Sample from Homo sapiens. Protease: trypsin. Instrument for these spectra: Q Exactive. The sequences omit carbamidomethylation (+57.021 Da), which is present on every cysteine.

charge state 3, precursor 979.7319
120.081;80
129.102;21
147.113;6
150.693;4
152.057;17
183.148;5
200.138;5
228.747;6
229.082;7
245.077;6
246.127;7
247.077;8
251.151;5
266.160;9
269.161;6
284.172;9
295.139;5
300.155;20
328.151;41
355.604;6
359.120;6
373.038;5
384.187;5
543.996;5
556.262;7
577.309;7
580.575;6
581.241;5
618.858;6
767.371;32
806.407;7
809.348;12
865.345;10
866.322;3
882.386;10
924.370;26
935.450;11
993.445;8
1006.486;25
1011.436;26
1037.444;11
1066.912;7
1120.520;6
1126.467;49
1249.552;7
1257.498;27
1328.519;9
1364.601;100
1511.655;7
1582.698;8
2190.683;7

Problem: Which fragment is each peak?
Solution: y1 +K 147.11; y2 +H 284.17; y7 865.35; b2 +(+42.01)-AD 229.08; b3 +V 328.15; b5 +LD 556.26; b7 +LH 806.41; b8 +E 935.45; b9 +A 1006.49; b11 +GG 1120.52; b12 +E 1249.55; b13 +D 1364.60; b14 +F 1511.66; b15 +A 1582.70; y1-H2O 129.10; y2-H2O 266.16; y7-H3PO4 767.37; y7-H3PO4++ 384.19; y8-H3PO4 882.39; y9-H3PO4 1011.44; y10-H3PO4 1126.47; y11-H3PO4 1257.50; a3 300.16; int ED 245.08; int MD 247.08; int LH 251.15; int GGED 359.12; imm F 120.08

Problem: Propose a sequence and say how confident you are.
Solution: (+42.01)-ADVLDLHEAGGEDFAMDEDGDES(+79.97)IHK
Chance of being right: 99%

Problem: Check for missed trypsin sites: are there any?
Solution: Count: 0.

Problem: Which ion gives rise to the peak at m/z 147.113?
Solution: m/z 147.113: y1, the last residue (K), charge 1+.